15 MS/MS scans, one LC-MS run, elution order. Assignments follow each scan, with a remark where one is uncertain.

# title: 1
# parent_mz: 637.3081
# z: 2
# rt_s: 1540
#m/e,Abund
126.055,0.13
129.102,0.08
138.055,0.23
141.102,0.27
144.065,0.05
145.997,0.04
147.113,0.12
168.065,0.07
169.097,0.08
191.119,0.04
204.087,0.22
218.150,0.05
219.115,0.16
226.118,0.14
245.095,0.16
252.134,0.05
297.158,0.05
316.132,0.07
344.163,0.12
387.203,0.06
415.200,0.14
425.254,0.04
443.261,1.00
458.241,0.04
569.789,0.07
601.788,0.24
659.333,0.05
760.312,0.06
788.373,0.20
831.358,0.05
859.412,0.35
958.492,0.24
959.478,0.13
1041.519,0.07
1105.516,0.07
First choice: M(+15.99)PTPDATTPQAK
ID confidence: 90%
Alternatives: nothing close
Precursor mass error: -0.3 ppm
Intensity explained: 31%
Bonds covered: 4 of 11
Protein match: Tyrosine 3-monooxygenase (TH, P07101)
Fragment matches: 129.102: y1-H2O, 147.113: y1, 218.150: y2, 245.095: b2, 297.158: int PQA, 425.254: y4-H2O, 443.261: y4, 831.358: b8

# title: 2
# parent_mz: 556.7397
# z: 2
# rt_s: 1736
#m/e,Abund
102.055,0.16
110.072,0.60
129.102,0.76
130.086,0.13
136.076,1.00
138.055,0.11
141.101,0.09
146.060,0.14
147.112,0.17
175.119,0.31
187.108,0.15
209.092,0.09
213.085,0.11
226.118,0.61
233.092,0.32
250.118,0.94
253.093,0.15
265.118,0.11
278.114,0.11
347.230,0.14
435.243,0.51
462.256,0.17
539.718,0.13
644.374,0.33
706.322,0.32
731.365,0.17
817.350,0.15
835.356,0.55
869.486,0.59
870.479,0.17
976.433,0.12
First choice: NYEDEDSLK
ID confidence: 90%
Alternatives: nothing close
Precursor mass error: -1.9 ppm
Intensity explained: 49%
Bonds covered: 5 of 8
Protein match: DNA topoisomerase 2-alpha (TOP2A, P11388)
Fragment matches: 102.055: immonium E, 129.102: y1-H2O, 130.086: y1-NH3, 136.076: immonium Y, 147.112: y1, 250.118: a2, 278.114: b2, 347.230: y3, 462.256: y4, 706.322: y6, 817.350: y7-H2O, 835.356: y7

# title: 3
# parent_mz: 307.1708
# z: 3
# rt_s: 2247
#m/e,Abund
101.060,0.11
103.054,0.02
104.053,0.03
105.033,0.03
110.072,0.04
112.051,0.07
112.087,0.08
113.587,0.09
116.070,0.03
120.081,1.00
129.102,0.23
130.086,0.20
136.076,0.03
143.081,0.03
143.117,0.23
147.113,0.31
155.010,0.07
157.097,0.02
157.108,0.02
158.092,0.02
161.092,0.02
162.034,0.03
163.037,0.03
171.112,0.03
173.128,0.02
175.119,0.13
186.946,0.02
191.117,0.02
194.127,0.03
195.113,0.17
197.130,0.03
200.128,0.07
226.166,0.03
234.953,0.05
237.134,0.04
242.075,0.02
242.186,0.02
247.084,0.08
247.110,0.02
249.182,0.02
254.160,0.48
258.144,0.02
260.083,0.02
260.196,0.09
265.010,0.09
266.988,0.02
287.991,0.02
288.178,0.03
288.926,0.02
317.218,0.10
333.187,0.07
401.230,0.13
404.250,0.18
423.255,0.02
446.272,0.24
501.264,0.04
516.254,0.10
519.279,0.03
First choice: RPFDSGLK
ID confidence: 99%
Alternatives: nothing close
Precursor mass error: -1.9 ppm
Intensity explained: 63%
Bonds covered: 6 of 7
Protein match: Isoform IIa of Prolyl 4-hydroxylase subunit alpha-2 (P4HA2, O15460-2)
Fragment matches: 112.087: immonium R-NH3, 120.081: immonium F, 129.102: y1-H2O, 130.086: y1-NH3, 143.117: int GL-CO, 147.113: y1, 171.112: int GL, 226.166: a2, 237.134: b2-NH3, 242.186: y2-H2O, 254.160: b2, 258.144: int SGL, 260.196: y2, 317.218: y3, 401.230: b3, 404.250: y4, 501.264: y5-H2O, 516.254: b4, 519.279: y5

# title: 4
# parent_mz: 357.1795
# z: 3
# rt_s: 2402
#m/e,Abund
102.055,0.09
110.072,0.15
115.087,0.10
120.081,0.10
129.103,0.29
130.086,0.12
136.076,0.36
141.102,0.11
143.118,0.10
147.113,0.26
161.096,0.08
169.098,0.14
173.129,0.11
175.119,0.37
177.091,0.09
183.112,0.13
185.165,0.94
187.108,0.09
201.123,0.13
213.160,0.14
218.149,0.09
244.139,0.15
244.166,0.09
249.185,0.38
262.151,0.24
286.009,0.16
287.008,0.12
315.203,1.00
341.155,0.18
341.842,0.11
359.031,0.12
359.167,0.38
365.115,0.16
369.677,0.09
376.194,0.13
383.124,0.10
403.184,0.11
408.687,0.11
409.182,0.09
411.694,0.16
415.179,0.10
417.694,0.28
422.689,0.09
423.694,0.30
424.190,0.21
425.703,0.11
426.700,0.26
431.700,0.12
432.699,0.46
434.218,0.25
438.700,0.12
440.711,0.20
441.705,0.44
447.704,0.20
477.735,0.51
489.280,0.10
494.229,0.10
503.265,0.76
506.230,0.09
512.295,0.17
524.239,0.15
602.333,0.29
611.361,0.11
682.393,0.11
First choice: TTLEMEFAK
ID confidence: 90%
Alternatives: nothing close
Precursor mass error: +0.5 ppm
Intensity explained: 12%
Bonds covered: 4 of 8
Protein match: Rho GTPase-activating protein 45 (ARHGAP45, Q92619)
Fragment matches: 102.055: immonium E, 120.081: immonium F, 129.103: y1-H2O, 130.086: y1-NH3, 147.113: y1, 183.112: y3^2+, 201.123: y2-NH3, 218.149: y2, 425.703: y7-NH3^2+, 434.218: y7^2+

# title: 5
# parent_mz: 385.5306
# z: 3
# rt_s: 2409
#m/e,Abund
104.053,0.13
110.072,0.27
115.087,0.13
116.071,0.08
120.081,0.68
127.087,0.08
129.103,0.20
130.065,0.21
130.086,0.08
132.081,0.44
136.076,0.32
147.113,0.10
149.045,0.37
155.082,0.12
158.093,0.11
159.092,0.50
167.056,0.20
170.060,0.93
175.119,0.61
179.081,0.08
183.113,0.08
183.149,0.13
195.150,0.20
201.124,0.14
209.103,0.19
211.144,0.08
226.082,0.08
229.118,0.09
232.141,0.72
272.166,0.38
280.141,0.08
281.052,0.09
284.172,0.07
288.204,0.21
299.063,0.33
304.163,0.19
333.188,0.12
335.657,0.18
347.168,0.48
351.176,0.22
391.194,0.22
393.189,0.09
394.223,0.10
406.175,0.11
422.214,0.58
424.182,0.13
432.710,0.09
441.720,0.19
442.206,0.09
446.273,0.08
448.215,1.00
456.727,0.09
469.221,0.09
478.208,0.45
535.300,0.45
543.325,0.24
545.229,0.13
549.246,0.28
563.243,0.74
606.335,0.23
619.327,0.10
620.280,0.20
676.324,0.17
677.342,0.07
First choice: TKSYGNISER
ID confidence: 90%
Alternatives: nothing close
Precursor mass error: -2.4 ppm
Intensity explained: 13%
Bonds covered: 4 of 9
Protein match: Polypeptide N-acetylgalactosaminyltransferase 11 (GALNT11, Q8NCW6)
Fragment matches: 136.076: immonium Y, 158.093: y1-NH3, 159.092: b3^2+, 175.119: y1, 280.141: y7^3+, 304.163: y2, 391.194: y3

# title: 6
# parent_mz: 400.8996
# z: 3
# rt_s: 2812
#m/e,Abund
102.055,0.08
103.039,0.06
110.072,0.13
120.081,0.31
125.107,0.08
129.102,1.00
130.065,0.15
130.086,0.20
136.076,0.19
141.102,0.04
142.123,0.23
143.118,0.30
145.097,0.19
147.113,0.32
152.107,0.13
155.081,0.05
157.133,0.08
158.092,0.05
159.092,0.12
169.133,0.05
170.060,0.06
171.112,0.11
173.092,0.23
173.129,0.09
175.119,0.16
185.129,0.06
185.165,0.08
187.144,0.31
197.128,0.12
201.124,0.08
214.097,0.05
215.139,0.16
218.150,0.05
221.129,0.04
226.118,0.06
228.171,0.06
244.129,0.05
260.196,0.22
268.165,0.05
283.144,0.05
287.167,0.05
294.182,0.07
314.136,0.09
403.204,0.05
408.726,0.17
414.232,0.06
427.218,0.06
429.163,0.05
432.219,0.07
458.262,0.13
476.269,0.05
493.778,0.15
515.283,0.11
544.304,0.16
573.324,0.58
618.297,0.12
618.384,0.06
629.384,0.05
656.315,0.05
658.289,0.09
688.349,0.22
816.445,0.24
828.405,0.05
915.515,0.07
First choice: TIAEGENLLLK
ID confidence: 98%
Alternatives: nothing close
Precursor mass error: +0.7 ppm
Intensity explained: 33%
Bonds covered: 5 of 10
Protein match: Dystonin (DST, Q03001)
Fragment matches: 102.055: immonium E, 129.102: y1-H2O, 130.086: y1-NH3, 147.113: y1, 187.144: y3^2+, 197.128: b2-H2O, 215.139: b2, 260.196: y2, 268.165: b3-H2O, 458.262: y8^2+, 493.778: y9^2+, 828.405: b8, 915.515: y8

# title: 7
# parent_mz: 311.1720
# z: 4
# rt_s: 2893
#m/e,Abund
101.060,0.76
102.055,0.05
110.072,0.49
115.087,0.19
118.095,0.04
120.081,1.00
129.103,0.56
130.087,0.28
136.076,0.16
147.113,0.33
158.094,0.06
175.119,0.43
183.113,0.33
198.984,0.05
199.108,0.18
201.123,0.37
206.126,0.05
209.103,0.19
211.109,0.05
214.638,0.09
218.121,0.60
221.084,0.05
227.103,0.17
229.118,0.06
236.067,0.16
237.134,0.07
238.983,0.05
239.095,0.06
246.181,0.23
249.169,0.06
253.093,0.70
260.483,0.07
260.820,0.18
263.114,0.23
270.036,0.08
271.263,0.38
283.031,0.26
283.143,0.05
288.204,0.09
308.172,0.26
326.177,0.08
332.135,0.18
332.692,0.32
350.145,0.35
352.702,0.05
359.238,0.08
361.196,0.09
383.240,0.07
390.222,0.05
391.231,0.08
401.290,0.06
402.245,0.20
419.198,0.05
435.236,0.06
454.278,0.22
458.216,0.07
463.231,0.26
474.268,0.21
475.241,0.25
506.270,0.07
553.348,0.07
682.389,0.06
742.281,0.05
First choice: DHPLPEVAHVK
ID confidence: 99%
Alternatives: nothing close
Precursor mass error: +2.0 ppm
Intensity explained: 37%
Bonds covered: 9 of 10
Protein match: Cytochrome c oxidase subunit 4 isoform 1, mitochondrial (COX4I1, P13073)
Fragment matches: 102.055: immonium E, 110.072: immonium H, 129.103: y1-H2O, 130.087: y1-NH3, 147.113: y1, 246.181: y2, 253.093: b2, 260.483: y7^3+, 308.172: int VAH, 332.135: b3-H2O, 332.692: y6-H2O^2+, 350.145: b3, 383.240: y3, 390.222: y7^2+, 435.236: a4, 454.278: y4, 463.231: b4, 553.348: y5, 682.389: y6

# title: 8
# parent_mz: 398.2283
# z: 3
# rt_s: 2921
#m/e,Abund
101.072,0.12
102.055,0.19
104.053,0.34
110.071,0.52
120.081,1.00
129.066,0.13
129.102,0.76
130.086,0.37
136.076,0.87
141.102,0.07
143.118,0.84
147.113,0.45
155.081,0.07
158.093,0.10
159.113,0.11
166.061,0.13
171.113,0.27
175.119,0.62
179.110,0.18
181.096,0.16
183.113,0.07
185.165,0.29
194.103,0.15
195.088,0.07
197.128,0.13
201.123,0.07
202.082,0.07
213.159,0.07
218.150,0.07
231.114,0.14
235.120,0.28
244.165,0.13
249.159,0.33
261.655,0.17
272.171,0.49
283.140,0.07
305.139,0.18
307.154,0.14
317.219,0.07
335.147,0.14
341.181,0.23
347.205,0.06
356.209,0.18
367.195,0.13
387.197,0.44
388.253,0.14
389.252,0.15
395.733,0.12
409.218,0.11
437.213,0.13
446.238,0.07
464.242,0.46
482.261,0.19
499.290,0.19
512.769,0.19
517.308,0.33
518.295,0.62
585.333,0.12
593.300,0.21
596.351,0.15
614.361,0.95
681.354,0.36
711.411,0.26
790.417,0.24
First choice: VSTPPPPGTAIR
ID confidence: 90%
Alternatives: nothing close
Precursor mass error: +1.6 ppm
Intensity explained: 24%
Bonds covered: 4 of 11
Protein match: Tumor protein p73 (TP73, O15350)
Fragment matches: 158.093: y1-NH3, 159.113: a2, 175.119: y1, 347.205: y7-H2O^2+, 356.209: y7^2+, 367.195: b4-H2O, 395.733: y8-H2O^2+, 446.238: int PPPPG, 464.242: b5-H2O, 482.261: b5, 499.290: y5-H2O, 517.308: y5, 596.351: y6-H2O, 614.361: y6, 711.411: y7

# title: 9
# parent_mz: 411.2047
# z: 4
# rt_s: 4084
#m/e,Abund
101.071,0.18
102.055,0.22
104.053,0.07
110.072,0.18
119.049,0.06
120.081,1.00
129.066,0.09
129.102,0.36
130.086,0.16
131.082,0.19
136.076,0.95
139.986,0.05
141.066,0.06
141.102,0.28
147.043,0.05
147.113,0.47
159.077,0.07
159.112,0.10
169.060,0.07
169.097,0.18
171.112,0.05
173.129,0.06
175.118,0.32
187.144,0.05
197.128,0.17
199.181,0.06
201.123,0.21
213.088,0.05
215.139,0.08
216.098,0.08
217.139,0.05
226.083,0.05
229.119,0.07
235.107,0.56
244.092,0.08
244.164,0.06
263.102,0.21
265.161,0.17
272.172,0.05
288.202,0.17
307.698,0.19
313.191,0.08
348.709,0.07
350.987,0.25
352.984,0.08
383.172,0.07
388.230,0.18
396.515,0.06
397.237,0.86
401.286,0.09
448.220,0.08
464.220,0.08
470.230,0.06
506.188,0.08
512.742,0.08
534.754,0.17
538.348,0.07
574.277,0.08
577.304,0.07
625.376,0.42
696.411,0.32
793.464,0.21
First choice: DFNEGQSAPASHLIR
ID confidence: 99%
Alternatives: nothing close
Precursor mass error: -0.6 ppm
Intensity explained: 58%
Bonds covered: 9 of 14
Protein match: Tumor protein p73 (TP73, O15350)
Fragment matches: 101.071: immonium Q, 102.055: immonium E, 110.072: immonium H, 120.081: immonium F, 131.082: int SA-CO, 141.066: int SA-H2O, 141.102: int AP-CO, 159.077: int SA, 169.097: int AP, 175.118: y1, 216.098: int QS, 226.083: int NE-H2O, 235.107: a2, 244.092: int NE, 263.102: b2, 265.161: y7^3+, 288.202: y2, 313.191: y5^2+, 348.709: y6^2+, 388.230: y7-H2O^2+, 397.237: y7^2+, 401.286: y3, 506.188: b4, 538.348: y4, 625.376: y5, 696.411: y6, 793.464: y7

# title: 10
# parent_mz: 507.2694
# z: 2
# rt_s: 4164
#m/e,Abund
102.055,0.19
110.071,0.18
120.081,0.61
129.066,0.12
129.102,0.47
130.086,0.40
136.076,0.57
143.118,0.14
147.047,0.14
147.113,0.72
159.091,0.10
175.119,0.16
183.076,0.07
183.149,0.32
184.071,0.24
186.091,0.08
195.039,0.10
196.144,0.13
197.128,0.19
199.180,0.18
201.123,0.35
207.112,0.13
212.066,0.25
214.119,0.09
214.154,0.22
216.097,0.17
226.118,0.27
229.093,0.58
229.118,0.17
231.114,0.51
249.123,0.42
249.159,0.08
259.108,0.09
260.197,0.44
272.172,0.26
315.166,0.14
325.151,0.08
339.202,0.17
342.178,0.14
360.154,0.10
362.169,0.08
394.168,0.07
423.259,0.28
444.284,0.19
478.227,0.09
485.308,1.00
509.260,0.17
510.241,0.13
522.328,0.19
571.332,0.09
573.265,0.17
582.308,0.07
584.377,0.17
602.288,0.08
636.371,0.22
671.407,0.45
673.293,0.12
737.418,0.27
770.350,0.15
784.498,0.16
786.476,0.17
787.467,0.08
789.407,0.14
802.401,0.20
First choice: EFTNVYIK
ID confidence: 98%
Alternatives: nothing close
Precursor mass error: +1.3 ppm
Intensity explained: 37%
Bonds covered: 6 of 7
Fragment matches: 102.055: a1, 120.081: immonium F, 129.102: y1-H2O, 130.086: y1-NH3, 136.076: immonium Y, 147.113: y1, 249.123: a2, 259.108: b2-H2O, 260.197: y2, 315.166: int TNV, 360.154: b3-H2O, 423.259: y3, 478.227: int TNVY, 522.328: y4, 573.265: b5-H2O, 636.371: y5, 737.418: y6

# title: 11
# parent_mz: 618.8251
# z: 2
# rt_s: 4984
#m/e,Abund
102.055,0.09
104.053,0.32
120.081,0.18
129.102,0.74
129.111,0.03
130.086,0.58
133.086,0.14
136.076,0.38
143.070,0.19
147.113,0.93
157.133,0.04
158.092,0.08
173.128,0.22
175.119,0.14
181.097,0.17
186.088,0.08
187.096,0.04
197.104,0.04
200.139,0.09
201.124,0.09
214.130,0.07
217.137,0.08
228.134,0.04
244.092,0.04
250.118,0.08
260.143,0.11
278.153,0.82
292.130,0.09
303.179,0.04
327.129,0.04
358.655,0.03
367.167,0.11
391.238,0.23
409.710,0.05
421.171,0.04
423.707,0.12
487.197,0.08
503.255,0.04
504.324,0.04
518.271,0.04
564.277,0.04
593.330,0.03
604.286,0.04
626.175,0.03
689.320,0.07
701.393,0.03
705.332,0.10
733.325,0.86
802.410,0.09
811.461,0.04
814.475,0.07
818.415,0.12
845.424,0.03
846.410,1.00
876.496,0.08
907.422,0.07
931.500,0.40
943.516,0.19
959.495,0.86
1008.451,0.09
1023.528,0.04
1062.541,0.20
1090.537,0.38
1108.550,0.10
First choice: GRENFEILMK
ID confidence: 99%
Alternatives: nothing close
Precursor mass error: +1.9 ppm
Intensity explained: 72%
Bonds covered: 6 of 9
Protein match: Tumor protein p73 (TP73, O15350)
Fragment matches: 102.055: immonium E, 104.053: immonium M, 120.081: immonium F, 129.102: y1-H2O, 130.086: y1-NH3, 147.113: y1, 197.104: b2-NH3, 214.130: b2, 244.092: int EN, 260.143: y2-H2O, 278.153: y2, 358.655: b6-NH3^2+, 367.167: b6^2+, 391.238: y3, 423.707: b7^2+, 503.255: y8-H2O^2+, 504.324: y4, 604.286: b5, 705.332: a6, 733.325: b6, 818.415: a7, 846.410: b7, 931.500: a8, 959.495: b8, 1023.528: y8, 1062.541: a9, 1090.537: b9

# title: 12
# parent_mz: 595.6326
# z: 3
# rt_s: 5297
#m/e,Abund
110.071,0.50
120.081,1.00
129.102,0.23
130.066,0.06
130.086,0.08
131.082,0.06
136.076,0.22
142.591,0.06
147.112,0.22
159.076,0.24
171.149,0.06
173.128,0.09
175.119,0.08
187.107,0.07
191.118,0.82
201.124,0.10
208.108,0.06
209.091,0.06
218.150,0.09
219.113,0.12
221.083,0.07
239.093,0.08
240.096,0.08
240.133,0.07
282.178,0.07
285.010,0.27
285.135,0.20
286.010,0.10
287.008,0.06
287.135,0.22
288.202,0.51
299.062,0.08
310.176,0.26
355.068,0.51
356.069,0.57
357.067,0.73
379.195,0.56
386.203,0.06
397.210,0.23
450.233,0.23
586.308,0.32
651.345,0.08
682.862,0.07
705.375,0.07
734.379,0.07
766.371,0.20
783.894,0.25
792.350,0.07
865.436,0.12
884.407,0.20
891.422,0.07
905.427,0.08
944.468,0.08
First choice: no reliable match

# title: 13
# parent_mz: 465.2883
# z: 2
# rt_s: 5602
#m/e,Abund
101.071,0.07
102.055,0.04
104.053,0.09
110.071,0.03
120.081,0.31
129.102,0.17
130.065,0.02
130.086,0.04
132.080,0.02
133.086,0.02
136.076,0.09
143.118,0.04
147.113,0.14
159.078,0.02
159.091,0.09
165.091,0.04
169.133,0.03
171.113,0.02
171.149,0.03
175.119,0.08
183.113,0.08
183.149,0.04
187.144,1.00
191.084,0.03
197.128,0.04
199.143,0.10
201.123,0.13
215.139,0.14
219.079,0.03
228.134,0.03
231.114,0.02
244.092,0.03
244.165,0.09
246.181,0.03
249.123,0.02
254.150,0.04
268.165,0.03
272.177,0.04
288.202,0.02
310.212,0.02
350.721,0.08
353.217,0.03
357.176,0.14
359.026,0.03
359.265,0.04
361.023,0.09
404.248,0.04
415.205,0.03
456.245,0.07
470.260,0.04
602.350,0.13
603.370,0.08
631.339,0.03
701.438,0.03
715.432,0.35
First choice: TLINELVK
ID confidence: 85%
Alternatives: nothing close
Precursor mass error: +2.9 ppm
Intensity explained: 53%
Bonds covered: 5 of 7
Protein match: Cytoplasmic dynein 1 heavy chain 1 (DYNC1H1, Q14204)
Fragment matches: 102.055: immonium E, 129.102: y1-H2O, 130.086: y1-NH3, 147.113: y1, 187.144: a2, 197.128: b2-H2O, 215.139: b2, 228.134: int IN, 244.092: int NE, 246.181: y2, 310.212: b3-H2O, 357.176: int INE, 359.265: y3, 456.245: int NELV, 470.260: int LINE, 602.350: y5, 715.432: y6

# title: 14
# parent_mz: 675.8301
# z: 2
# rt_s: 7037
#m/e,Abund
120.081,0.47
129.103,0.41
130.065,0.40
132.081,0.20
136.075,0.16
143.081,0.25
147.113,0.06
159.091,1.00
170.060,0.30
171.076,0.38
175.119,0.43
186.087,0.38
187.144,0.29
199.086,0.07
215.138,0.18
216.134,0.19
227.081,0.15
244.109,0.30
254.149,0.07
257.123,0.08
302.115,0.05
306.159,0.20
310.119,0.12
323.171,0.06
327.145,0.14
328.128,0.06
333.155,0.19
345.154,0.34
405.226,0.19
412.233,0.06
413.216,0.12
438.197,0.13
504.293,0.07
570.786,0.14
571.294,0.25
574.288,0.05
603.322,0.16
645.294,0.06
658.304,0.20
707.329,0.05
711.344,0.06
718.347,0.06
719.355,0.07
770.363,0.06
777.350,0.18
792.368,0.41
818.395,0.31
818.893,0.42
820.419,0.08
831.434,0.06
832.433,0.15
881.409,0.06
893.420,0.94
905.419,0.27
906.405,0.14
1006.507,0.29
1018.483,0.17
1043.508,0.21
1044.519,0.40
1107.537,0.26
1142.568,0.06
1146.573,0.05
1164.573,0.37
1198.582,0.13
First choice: ANFLQNMIEDR
ID confidence: 40%
Alternatives: nothing close
Fragment matches: 120.081: immonium F, 175.119: y1, 186.087: b2, 333.155: b3, 574.288: b5, 645.294: y5-H2O, 777.350: y6, 905.419: y7, 1018.483: y8, 1043.508: b9-H2O

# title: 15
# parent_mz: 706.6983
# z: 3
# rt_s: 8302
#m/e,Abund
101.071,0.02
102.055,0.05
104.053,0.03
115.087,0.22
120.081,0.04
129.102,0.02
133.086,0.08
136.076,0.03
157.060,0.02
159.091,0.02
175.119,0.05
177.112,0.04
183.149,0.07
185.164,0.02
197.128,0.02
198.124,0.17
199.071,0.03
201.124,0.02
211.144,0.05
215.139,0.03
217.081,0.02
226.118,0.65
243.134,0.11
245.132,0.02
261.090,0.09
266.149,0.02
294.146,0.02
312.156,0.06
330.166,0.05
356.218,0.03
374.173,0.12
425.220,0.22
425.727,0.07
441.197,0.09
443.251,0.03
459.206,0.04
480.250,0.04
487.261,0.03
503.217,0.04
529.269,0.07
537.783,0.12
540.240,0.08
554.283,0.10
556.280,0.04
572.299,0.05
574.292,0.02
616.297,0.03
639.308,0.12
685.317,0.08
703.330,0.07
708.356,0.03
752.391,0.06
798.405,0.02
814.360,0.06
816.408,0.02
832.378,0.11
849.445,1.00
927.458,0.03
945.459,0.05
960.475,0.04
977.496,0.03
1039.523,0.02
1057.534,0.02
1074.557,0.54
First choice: ESLELMELVPQPLVDSYR
ID confidence: 99%
Alternatives: nothing close
Precursor mass error: +0.8 ppm
Intensity explained: 87%
Bonds covered: 15 of 17
Protein match: Tumor protein p73 (TP73, O15350)
Fragment matches: 101.071: immonium Q, 102.055: a1, 104.053: immonium M, 136.076: immonium Y, 175.119: y1, 183.149: int PL-CO, 197.128: int VP, 198.124: int PQ-CO, 199.071: b2-H2O, 201.124: int SL, 211.144: int PL, 215.139: int LE-CO, 217.081: b2, 226.118: int PQ, 243.134: int LE, 245.132: int LM, 261.090: int ME, 312.156: b3-H2O, 330.166: b3, 356.218: int LEL, 374.173: int ELM, 425.220: y3, 441.197: b4-H2O, 443.251: int SLEL, 459.206: b4, 480.250: y8-H2O^2+, 487.261: int LELM, 503.217: int ELME, 529.269: y9-NH3^2+, 537.783: y9^2+, 540.240: y4, 554.283: b5-H2O, 572.299: b5, 639.308: y5, 685.317: b6-H2O, 703.330: b6, 752.391: y6, 814.360: b7-H2O, 832.378: b7, 849.445: y7, 927.458: b8-H2O, 945.459: b8, 960.475: y8-NH3, 977.496: y8, 1057.534: y9-NH3, 1074.557: y9

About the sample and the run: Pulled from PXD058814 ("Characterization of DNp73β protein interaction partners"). Origin (species): Homo sapiens. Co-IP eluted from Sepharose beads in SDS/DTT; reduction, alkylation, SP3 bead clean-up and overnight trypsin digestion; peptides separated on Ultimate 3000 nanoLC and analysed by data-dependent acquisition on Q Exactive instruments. Sample details: strain: Saos-2; material: cells; genotype: adenoviral overexpression of DNp73beta; extract: co-immunoprecipitate. The peptides result from digestion with trypsin. MS/MS on Q Exactive HF, fragmentation by HCD.